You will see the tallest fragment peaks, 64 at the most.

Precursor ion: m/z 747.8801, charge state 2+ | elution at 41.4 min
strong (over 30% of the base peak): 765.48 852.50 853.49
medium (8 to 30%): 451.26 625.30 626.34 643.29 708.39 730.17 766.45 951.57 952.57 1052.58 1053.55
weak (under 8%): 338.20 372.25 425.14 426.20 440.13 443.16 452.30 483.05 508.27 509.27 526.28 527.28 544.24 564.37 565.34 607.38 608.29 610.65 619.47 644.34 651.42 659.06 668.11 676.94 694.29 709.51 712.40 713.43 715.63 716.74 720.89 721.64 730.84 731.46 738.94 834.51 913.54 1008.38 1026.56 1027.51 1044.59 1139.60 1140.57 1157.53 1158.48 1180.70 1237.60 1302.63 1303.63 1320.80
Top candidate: AADGQTVSGGSILYR [99%]
Mods: none | Formula: C63H103N19O23 | Theoretical neutral mass: 1493.7474 Da | Matched intensity: 82% | Order not shown by the fragments: D3-G4, Y14-R15
Annotation: 852.50: y8; 853.49: y8 isotope; 765.48: y7; 951.57: y9; 1052.58: y10; 730.17: b8; 625.30: b7-H2O; 708.39: y6; 643.29: b7; 451.26: y3; 1053.55: y10 isotope; 952.57: y9 isotope; 766.45: y7 isotope; 338.20: y2; 564.37: y4; 544.24: b6; 738.94: parent-H2O^2; 651.42: y5; 526.28: b6-H2O; 443.16: b5; 676.94: y13^2; 1026.56: b12-H2O; 1157.53: b13; 1139.60: b13-H2O; 709.51: y6 isotope; 1044.59: b12; 1180.70: y11; 1302.63: b14-H2O; 426.20: b5-NH3; 644.34: b7 isotope; 452.30: y3 isotope; 565.34: y4 isotope; 1158.48: b13 isotope; 425.14: b5-H2O

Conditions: The enzyme used for digestion was trypsin. Note that the data were acquired on LTQ Orbitrap Velos with CID fragmentation. Fragment masses are of low resolution, good to about 0.5 m/z.